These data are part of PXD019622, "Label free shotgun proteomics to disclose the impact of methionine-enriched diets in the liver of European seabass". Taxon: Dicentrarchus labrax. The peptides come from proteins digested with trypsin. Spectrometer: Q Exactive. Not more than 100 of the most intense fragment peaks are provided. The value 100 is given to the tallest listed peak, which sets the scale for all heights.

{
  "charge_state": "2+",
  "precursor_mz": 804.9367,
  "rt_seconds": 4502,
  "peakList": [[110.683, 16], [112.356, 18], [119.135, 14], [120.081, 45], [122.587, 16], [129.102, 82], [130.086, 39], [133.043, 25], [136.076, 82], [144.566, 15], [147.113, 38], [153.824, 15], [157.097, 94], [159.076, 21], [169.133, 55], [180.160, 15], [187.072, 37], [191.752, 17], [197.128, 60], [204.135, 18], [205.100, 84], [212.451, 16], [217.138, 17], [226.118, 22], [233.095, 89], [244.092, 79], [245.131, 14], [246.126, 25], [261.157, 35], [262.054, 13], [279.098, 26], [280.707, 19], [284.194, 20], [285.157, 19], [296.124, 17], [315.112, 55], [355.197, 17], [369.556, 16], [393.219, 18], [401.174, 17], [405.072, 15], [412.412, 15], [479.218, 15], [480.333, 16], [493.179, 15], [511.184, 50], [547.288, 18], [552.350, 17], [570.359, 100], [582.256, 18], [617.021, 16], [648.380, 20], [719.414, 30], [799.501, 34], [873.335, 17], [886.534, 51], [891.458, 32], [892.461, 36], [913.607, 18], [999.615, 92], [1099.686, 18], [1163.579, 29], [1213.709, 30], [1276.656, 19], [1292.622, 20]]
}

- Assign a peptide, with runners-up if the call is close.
  TMYDVLSTKPVLNK
Estimated confidence: almost certain

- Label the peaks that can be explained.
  {"y1-18": 129.102, "y1-17": 130.086, "imm Y": 136.076, "y1": 147.113, "a2": 205.100, "b2": 233.095, "y2": 261.157, "b4-18": 493.179, "b4": 511.184, "y5": 570.359, "y7": 799.501, "y8": 886.534, "y9": 999.615, "y11": 1213.709}

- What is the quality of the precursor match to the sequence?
  Expected m/z 804.9369; deviation -0.3 ppm.

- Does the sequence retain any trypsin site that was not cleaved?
  Zero missed sites.

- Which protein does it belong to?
  Acid ceramidase (asah1b, A0A8C4IHG7), residues 348 to 361.

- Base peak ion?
  m/z 570.359 is y5: the last 5 residues (PVLNK), charge 1+.